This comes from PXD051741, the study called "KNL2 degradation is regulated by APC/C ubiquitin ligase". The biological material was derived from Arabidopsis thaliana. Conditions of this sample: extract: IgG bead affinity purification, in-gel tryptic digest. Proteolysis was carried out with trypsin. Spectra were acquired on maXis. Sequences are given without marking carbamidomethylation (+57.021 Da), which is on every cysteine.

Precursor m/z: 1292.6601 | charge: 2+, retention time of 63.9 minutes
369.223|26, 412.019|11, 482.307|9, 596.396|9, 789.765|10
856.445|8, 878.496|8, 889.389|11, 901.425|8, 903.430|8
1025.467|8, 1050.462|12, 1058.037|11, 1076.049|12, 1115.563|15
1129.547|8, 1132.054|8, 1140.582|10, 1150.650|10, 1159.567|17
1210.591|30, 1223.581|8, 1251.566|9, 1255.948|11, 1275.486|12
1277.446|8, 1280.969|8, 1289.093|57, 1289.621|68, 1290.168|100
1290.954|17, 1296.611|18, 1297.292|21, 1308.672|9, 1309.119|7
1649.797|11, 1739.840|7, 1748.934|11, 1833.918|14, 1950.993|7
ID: VSLGSSGEGDTIM[Oxidation]ALPSELEIIPPR [60%]
Neutral mass: 2583.306 Da
Ion assignments:
| m/z | ion |
|---|---|
| 369.223 | y3 |
| 482.307 | y4 |
| 1150.650 | y10 |
| 889.389 | b10 |